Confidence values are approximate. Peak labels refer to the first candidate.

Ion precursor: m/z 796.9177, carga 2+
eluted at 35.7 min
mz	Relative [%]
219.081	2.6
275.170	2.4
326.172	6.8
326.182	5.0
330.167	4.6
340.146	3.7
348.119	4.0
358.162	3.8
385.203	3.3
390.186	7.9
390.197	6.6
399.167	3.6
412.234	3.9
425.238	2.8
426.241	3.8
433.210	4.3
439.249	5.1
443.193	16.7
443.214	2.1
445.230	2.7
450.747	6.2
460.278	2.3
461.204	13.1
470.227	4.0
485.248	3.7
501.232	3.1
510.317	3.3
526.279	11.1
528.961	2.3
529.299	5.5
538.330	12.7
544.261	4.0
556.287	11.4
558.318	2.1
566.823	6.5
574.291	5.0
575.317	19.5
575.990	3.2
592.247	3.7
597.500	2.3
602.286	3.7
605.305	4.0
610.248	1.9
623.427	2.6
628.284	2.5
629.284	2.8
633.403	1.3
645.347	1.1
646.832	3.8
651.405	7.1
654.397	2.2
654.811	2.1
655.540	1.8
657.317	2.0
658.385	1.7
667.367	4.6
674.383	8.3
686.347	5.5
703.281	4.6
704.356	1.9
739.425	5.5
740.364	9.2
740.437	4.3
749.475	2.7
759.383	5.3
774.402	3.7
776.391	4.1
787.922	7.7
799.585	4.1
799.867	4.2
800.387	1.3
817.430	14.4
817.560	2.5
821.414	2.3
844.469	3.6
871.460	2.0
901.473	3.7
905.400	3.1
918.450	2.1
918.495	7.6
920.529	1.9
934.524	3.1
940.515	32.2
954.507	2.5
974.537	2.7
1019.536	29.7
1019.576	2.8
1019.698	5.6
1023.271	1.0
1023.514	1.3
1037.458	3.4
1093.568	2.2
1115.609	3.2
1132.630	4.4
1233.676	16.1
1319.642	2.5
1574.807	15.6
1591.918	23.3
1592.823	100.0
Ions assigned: {"219.081": "a2+", "275.170": "y3+", "330.167": "DLT internal", "390.197": "y4+", "433.210": "a4+", "443.193": "b4-H2O+", "445.230": "TTLE internal", "450.747": "y9-H2O++", "461.204": "b4+", "556.287": "b5-H2O+", "566.823": "y11++", "574.291": "b5+", "575.317": "y6+", "657.317": "b6-H2O+", "686.347": "y7-H2O+", "704.356": "y7+", "776.391": "b7+", "787.922": "precursor-H2O++", "817.430": "y8+", "871.460": "b8-H2O+", "901.473": "y9-NH3+", "918.495": "y9+", "1019.536": "y10+", "1115.609": "y11-NH3+", "1132.630": "y11+", "1233.676": "y12+", "1592.823": "precursor+"}
Possible identities:
#1 MDLTITTLEGKDAGK [firm]
Error: +5.1 ppm; Share of listed intensity explained: 48%; Bond coverage: 9 of 14; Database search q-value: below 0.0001; Protein: Large ribosomal subunit protein uL4 (rplD, Q57CQ9); Location: 1-15; Taxon: Brucella abortus; Neutral mass: 1591.821 Da; Order not fixed by the main ion series: M1-L3, G10-K11, A13-K15

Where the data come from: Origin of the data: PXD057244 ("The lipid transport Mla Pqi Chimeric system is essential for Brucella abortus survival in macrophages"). Sample species: Brucella abortus. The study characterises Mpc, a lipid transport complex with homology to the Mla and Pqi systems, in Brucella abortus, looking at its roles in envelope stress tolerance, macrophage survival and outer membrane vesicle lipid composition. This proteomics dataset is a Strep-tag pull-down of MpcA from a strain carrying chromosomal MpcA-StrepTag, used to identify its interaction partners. Sample conditions: material: cell lysate; extract: Strep-tag affinity pull-down of MpcA (MagStrep XT beads). Proteolysis: trypsin. Instrument used: timsTOF Pro.